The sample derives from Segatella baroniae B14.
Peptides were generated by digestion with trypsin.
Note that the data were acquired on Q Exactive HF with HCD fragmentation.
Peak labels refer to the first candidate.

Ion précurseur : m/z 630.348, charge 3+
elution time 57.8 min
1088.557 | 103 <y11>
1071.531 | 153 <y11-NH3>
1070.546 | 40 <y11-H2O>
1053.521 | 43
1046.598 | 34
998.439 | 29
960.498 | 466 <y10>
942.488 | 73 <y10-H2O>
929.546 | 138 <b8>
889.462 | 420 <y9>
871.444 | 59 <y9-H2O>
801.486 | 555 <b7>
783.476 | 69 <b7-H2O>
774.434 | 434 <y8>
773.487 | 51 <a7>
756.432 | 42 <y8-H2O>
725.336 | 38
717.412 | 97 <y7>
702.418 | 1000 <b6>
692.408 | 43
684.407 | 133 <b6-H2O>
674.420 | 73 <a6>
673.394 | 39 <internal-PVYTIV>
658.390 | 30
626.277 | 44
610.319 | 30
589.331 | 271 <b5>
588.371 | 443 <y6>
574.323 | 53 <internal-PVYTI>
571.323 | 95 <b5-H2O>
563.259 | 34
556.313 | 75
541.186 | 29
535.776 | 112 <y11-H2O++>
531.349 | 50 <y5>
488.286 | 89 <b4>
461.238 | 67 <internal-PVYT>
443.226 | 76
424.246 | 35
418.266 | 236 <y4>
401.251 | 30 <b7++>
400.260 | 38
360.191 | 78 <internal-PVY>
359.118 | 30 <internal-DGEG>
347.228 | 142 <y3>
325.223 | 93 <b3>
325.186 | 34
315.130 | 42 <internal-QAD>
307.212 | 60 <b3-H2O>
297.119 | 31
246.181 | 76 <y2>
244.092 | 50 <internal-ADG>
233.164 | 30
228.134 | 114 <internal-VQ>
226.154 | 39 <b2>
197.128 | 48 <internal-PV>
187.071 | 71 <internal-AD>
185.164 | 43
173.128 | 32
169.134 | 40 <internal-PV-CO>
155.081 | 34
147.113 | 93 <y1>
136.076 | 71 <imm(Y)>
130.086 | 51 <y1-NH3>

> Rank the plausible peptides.
KPVYTIVQADGEGIATVK [0.99]